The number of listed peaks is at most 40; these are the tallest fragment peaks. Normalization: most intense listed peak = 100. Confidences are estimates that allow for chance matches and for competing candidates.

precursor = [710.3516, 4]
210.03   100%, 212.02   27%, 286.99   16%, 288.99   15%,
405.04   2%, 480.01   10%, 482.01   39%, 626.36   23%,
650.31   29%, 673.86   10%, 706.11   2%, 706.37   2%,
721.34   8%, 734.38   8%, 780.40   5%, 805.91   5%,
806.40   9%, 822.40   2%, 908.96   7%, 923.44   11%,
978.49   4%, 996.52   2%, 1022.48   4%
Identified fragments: 650.31: y6 | 721.34: y7 | 822.40: y8 | 908.96: b17²⁺ | 923.44: y9
Top hit: DGQPAYKDFPDLAGKNVVTTAGTTSER (60%); or anything else (40%)
Measured neutral mass: 2837.377 Da

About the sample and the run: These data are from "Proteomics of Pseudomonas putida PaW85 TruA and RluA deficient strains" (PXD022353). Organism(s): Pseudomonas putida KT2440. The sample: strain: PaW85 (KT2440 isogenic); material: whole cells; genotype: truA deletion; medium: M9 glucose + casamino acids; time: mid-log phase. The proteins underwent trypsin digestion. Run on LTQ Orbitrap XL.